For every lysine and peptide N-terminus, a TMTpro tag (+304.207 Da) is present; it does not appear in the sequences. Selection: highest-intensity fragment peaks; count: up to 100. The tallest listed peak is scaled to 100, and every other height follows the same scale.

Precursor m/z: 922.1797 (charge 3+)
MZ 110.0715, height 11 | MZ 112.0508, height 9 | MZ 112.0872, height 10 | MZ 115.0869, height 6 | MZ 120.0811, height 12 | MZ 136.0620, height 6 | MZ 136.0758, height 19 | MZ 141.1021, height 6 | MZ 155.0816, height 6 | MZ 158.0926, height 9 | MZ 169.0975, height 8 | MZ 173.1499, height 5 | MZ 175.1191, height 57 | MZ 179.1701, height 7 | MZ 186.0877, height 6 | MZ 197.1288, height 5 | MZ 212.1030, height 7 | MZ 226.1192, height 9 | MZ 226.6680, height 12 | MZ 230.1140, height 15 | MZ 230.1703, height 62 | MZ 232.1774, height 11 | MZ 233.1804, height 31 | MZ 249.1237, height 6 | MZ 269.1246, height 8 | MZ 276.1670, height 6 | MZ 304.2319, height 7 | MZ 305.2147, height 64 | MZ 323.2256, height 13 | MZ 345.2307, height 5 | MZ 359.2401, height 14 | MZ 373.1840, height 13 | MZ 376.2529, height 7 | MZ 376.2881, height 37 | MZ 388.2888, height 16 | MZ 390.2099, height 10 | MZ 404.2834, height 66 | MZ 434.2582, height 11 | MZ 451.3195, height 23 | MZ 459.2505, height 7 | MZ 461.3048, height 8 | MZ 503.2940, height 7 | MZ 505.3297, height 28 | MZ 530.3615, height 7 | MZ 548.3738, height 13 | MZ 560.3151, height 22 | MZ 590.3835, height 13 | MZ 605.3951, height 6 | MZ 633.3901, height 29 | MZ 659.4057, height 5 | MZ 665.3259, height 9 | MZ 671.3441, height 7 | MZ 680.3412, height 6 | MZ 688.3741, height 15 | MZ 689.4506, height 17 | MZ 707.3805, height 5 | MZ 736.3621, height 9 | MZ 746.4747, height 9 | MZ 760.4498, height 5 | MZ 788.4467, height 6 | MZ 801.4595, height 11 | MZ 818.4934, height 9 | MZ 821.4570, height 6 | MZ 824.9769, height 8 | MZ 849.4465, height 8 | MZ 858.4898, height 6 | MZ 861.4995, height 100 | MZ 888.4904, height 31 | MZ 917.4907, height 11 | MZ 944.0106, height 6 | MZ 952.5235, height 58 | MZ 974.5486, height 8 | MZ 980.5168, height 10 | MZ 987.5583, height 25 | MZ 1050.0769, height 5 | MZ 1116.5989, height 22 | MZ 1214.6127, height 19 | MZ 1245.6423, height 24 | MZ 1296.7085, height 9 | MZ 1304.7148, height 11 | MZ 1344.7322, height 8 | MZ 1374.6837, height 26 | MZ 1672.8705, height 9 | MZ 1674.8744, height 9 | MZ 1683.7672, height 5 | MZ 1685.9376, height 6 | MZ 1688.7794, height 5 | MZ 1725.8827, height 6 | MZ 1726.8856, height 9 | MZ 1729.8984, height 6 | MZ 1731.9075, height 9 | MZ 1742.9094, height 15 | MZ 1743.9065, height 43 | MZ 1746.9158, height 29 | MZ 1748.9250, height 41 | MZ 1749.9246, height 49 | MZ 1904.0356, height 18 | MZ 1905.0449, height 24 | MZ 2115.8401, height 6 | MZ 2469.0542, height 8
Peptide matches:
  VTQLDPKEEEVSLQGINTR: confident, 99%
Elemental formula: C107[13C]14H204N28[15N]4O40
Precursor mass error: -3.3 ppm
Intensity explained: 51%
Protein: Actin-binding protein WASF2 (WASF2, Q9Y6W5)
Protein positions: 79-97
Precursor neutral mass: 2763.517 Da
Peak labels:
ion	m/z
y1	175.1191
y2	276.1670
y3	390.2099
y4	503.2940
y5	560.3151
y6	688.3741
y7	801.4595
y8	888.4904
y9	987.5583
y10	1116.5989
y11	1245.6423
y12	1374.6837
y14	1904.0356
y14²⁺	952.5235
b1	404.2834
b2	505.3297
b3	633.3901
b4	746.4747
b5	861.4995
b8²⁺	760.4498
b9²⁺	824.9769
y1-NH3	158.0926
y3-NH3	373.1840
y6-NH3	671.3441
y14-NH3²⁺	944.0106
a1	376.2881
a3	605.3951
internal QG	186.0877
internal TQ-H2O	212.1030
internal TQ	230.1140
internal PK	530.3615
internal PKE	659.4057
internal PKEE	788.4467
internal PKEEE	917.4907
Imm-R-NH3	112.0872
cleaved tag	305.2147
y14 13C	1905.0449

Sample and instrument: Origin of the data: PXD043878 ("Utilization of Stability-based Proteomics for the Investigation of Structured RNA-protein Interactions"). Material from Homo sapiens was analysed. Recorded for this sample: strain: LNCaP; material: nuclear lysate. Digestion was done with trypsin. The fragmentation method was HCD, and the measurements were made on Orbitrap Exploris 480.